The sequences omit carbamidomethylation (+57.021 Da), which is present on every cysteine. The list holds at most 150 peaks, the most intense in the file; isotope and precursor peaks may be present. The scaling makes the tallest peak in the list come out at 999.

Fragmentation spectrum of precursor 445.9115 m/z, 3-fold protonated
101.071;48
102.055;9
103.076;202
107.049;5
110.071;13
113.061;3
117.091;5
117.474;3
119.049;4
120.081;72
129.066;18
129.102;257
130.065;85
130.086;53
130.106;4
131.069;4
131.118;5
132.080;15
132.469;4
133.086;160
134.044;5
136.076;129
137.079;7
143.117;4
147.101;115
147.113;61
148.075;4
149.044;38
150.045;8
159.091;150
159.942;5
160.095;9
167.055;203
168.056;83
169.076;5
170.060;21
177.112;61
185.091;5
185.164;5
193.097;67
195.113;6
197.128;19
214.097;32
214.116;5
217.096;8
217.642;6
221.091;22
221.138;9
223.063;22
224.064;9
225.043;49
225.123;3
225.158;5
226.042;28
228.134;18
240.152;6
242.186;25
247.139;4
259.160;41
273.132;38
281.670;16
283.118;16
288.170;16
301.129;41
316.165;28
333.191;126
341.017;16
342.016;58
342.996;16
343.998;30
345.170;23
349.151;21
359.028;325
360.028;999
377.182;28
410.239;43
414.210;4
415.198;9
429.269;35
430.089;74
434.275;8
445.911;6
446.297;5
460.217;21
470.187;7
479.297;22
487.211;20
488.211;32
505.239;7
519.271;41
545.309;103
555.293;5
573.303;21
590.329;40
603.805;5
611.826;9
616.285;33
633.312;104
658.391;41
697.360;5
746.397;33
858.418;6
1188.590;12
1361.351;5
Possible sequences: {"LKGYQINWWK": 0.99}
Modifications: none
Elemental formula: C66H94N16O14
Mass error: -0.7 ppm
Bonds covered: 7 of 9
Species: Homo sapiens
Stretches of unproven order: G3-Q5
Annotation: 147.113 is y1 | 333.191 is y2 | 519.271 is y3 | 633.312 is y4 | 746.397 is y5 | 611.826 is y9^2+ | 242.186 is b2 | 590.329 is b5 | 129.102 is y1-H2O | 130.086 is y1-NH3 | 316.165 is y2-NH3 | 616.285 is y4-NH3 | 225.158 is b2-NH3 | 573.303 is b5-NH3 | 445.911 is p^3+ | 101.071 is imm. Q | 136.076 is imm. Y | 159.091 is imm. W | 130.106 is y1-H2O iso1 | 137.079 is imm. Y iso1 | 160.095 is imm. W iso1

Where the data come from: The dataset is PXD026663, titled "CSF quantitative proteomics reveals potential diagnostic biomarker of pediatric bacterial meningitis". Organism: Homo sapiens. The enzyme used for digestion was trypsin. Measurements were performed with Q Exactive as the instrument. Fragment m/z values are singly charged equivalents where a charge could be assigned, and as recorded otherwise.